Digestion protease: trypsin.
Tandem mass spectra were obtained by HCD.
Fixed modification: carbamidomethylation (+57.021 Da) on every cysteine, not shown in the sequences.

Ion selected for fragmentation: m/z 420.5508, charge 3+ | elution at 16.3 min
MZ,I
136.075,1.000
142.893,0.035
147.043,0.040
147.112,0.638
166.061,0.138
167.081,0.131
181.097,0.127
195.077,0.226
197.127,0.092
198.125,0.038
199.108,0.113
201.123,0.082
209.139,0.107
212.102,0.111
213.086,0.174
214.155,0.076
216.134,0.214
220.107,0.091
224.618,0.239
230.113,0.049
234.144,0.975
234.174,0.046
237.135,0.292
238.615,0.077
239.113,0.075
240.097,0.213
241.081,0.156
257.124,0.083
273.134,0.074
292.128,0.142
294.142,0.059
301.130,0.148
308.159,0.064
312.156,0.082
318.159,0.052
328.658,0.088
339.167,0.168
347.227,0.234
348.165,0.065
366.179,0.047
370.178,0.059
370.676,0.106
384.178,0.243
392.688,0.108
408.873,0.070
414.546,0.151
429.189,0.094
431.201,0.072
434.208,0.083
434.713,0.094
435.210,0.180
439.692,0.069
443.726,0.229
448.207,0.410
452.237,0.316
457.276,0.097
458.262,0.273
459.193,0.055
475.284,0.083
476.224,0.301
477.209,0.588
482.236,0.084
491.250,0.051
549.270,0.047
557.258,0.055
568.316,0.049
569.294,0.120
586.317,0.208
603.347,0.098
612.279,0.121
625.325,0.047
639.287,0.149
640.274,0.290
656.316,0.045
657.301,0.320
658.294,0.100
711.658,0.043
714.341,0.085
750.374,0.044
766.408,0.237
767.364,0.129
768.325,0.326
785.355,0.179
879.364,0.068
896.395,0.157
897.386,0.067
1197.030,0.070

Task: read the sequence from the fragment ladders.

The uncharged mass of the precursor at m/z 420.5508 (3+) is 1258.631 Da.

For the y series, read from the C-terminus and start from water plus a proton (19.018):
y1 147.112: +128.094 = K
y2 234.144: +87.032 = S
y3 347.227: +113.083 = L/I
y4 475.284: +128.057 = Q
y5 603.347: +128.063 = Q
y6 766.408: +163.061 = Y
From the final y ion to the full peptide (MH+): 493.23 = a gap, not read here

b-ion ladder, read starting at the N-terminus, from a single proton (1.007):
b? 657.301: +656.294 = a gap, not read here
b? 785.355: +128.054 = Q

Together the steps give <493.23>YQQLSK, with each open stretch written as its mass. L is written for L/I.

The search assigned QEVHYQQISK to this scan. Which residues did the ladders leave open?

493.23 = QEVH (calculated 493.228)
Its calculated mass is 1258.631 Da, and the precursor gives 1258.631.

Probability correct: 0.99
Labelled peaks: 136.075 (immonium Y), 147.112 (y1), 201.123 (internal-IS), 209.139 (internal-VH-CO), 216.134 (y2-H2O), 230.113 (a2), 234.144 (y2), 237.135 (internal-VH), 238.615 (b4-H2O++), 240.097 (b2-H2O), 241.081 (b2-NH3), 257.124 (internal-QQ), 273.134 (internal-HY-CO), 292.128 (internal-YQ), 301.130 (internal-HY), 339.167 (b3-H2O), 347.227 (y3), 348.165 (internal-EVH-H2O), 366.179 (internal-EVH), 384.178 (b6-H2O++), 414.546 (p-H2O+++), 429.189 (internal-HYQ), 443.726 (y7-NH3++), 448.207 (b7-H2O++), 452.237 (y7++), 457.276 (y4-H2O), 458.262 (y4-NH3), 475.284 (y4), 476.224 (b4-H2O), 477.209 (b4-NH3), 586.317 (y5-NH3), 603.347 (y5), 639.287 (b5-H2O), 640.274 (b5-NH3), 657.301 (b5), 766.408 (y6), 768.325 (b6-NH3), 785.355 (b6), 896.395 (b7-NH3)